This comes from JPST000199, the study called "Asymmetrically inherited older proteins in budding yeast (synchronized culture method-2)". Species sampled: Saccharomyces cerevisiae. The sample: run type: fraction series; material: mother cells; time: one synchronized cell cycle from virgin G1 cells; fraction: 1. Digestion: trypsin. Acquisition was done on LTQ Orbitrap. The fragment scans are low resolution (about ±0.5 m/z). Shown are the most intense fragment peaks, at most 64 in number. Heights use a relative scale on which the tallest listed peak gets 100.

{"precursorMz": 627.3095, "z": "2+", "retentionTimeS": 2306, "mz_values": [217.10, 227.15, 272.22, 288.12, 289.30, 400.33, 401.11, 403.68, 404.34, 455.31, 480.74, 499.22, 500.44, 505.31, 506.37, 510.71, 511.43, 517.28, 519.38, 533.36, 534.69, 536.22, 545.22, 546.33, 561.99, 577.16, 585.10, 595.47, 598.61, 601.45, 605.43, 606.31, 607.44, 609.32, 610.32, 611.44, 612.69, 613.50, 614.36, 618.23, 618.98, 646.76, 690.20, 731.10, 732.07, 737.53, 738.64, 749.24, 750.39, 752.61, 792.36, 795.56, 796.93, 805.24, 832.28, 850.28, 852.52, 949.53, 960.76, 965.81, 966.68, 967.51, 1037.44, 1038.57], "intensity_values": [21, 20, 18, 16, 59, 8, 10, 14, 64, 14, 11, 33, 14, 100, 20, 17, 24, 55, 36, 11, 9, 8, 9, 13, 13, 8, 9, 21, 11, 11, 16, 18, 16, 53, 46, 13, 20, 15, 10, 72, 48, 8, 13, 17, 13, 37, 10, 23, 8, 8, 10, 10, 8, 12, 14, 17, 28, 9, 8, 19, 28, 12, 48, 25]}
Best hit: SEANDILTDNR[Label:13C(6)]
Certainty: very strong
Elemental formula: C43[13C]6H82N16O22 | Mass error: +4.3 ppm | Share of listed intensity explained: 33% | Bond coverage: 5 of 10 | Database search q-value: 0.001 | Protein match: Ribosomal RNA-processing protein 9 (RRP9, Q06506) | Location: 76-86 | Organism: Saccharomyces cerevisiae | Residues the ladder does not order: S1-E2, T8-R11
Assigned peaks:
- b2, 217.10
- b3, 288.12
- b5-H2O, 499.22
- y4, 511.43
- b5, 517.28
- y9 2+, 519.38
- prec-H2O 2+, 618.23
- y6, 737.53
- y6 13C, 738.64
- y7, 852.52
- y8-NH3, 949.53
- y8, 966.68
- y8 13C, 967.51
- y9, 1037.44
- y9 13C, 1038.57